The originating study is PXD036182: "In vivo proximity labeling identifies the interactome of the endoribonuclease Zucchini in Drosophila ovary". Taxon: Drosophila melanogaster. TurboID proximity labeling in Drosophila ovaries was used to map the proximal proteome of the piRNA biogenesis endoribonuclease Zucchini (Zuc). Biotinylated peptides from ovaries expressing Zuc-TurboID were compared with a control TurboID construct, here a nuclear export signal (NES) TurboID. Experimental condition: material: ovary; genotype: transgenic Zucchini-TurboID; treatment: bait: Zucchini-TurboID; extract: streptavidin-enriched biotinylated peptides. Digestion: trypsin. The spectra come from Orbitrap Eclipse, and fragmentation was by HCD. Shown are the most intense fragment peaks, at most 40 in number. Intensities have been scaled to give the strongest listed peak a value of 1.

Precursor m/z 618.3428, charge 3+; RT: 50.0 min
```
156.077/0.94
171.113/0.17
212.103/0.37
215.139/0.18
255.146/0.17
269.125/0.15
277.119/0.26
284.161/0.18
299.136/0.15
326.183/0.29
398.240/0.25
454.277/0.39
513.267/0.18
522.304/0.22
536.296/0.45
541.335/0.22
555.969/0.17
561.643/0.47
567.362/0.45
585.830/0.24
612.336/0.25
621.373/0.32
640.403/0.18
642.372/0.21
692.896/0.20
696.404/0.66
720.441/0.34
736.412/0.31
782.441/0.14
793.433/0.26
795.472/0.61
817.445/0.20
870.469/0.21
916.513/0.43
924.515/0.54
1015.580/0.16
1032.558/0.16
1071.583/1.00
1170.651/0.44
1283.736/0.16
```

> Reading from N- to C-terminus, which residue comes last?
Histidine, symbol H.

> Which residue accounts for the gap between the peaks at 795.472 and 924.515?
That is a gap of 129.043, so it matches glutamate (E) (residue mass 129.043).

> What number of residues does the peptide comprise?
It contains 17 residues.

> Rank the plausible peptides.
IGPNSTLVFEVELKAVH
Est. probability: 99%

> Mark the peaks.
* 156.077 = y1
* 255.146 = y2
* 326.183 = y3
* 454.277 = y4
* 567.362 = y5
* 696.404 = y6
* 795.472 = y7
* 398.240 = y7^2+
* 924.515 = y8
* 1071.583 = y9
* 536.296 = y9^2+
* 1170.651 = y10
* 585.830 = y10^2+
* 1283.736 = y11
* 642.372 = y11^2+
* 692.896 = y12^2+
* 736.412 = y13^2+
* 793.433 = y14^2+
* 561.643 = y15^3+
* 870.469 = y16^2+
* 171.113 = b2
* 782.441 = b8
* 612.336 = p-H2O^3+
* 212.103 = internal-PN
* 215.139 = internal-TL
* 269.125 = internal-GPN
* 277.119 = internal-FE
* 299.136 = internal-PNS
* 513.267 = internal-PNSTL